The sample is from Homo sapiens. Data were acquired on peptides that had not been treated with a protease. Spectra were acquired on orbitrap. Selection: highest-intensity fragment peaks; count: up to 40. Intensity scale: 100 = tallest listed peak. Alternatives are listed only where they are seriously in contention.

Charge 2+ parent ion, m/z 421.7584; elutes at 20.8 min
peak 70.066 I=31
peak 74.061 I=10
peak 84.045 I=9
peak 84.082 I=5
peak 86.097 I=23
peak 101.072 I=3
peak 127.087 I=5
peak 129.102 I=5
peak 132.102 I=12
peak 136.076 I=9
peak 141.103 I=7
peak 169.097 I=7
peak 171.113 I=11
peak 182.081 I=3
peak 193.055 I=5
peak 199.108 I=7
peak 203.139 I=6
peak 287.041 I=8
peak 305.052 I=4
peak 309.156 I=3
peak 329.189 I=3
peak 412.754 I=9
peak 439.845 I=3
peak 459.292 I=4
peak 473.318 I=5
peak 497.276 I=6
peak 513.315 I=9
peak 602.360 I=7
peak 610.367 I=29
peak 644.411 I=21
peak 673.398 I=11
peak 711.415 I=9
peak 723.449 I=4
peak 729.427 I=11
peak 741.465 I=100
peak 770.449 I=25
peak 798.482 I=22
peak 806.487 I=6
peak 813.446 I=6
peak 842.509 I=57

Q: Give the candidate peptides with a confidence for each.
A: TPGKKGAAI
Match probability: 99%
Not ruled out: -

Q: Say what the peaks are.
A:
imm P	70.07
a1	74.06
imm K-NH3	84.08
imm L/I	86.10
y1	132.10
a2	171.11
b2	199.11
y2	203.14
precursor-H2O(2+)	412.75
y5	459.29
y7	644.41
b8	711.42
y8	741.47
precursor	842.51

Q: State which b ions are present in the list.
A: b2 and b8.